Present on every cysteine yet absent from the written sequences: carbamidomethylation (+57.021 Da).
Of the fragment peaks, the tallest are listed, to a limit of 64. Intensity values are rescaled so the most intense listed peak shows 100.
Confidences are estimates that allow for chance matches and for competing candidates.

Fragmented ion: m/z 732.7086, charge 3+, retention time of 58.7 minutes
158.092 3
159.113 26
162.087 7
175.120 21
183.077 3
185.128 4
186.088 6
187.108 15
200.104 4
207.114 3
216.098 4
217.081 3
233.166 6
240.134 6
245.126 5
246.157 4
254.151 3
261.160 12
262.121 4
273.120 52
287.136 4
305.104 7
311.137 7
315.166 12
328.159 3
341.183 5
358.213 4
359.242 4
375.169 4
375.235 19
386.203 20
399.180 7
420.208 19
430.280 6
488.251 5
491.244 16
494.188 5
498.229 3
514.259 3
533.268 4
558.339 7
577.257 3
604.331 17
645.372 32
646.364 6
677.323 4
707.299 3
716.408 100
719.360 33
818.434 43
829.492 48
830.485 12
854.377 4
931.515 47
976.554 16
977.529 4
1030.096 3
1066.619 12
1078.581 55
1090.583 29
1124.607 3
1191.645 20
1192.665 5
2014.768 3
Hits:
  SVQAQYNTDVNFIASQALAR	99%
Modified residues: none
Share of listed intensity explained: 46%
Backbone bonds with an ion: 15 of 19
Protein: Pre-mRNA-splicing factor SYF1 (SMACR_03797, A0A8S9A7B1)
Protein positions: 739-758
Neutral mass: 2195.104 Da
Assignments: 175.120 (y(1)), 246.157 (y(2)), 359.242 (y(3)), 430.280 (y(4)), 558.339 (y(5)), 645.372 (y(6)), 716.408 (y(7)), 829.492 (y(8)), 976.554 (y(9)), 1090.583 (y(10)), 187.108 (b(2)), 315.166 (b(3)), 386.203 (b(4)), 514.259 (b(5)), 677.323 (b(6)), 158.092 (y(1)-NH3), 159.113 (a(2)), 185.128 (internal-IA), 200.104 (internal-QA), 216.098 (internal-NT), 217.081 (internal-TD), 233.166 (internal-FI-CO), 261.160 (internal-FI), 262.121 (internal-NF), 287.136 (internal-ASQ), 494.188 (internal-YNTD)
Likely also present: SGQLFLVDLAGSEK [z=2] - 273.120 (b(3)), 420.208 (y(4)), 604.331 (y(6)), 719.360 (y(7)), 931.515 (y(9)), 1078.581 (y(10))

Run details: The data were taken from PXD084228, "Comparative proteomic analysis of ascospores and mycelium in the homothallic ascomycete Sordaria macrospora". Sample: Sordaria macrospora. Conditions of this sample: genotype: wild type; medium: SWG medium. The protease used was trypsin. Precursors were fragmented using HCD; instrument: Q Exactive HF.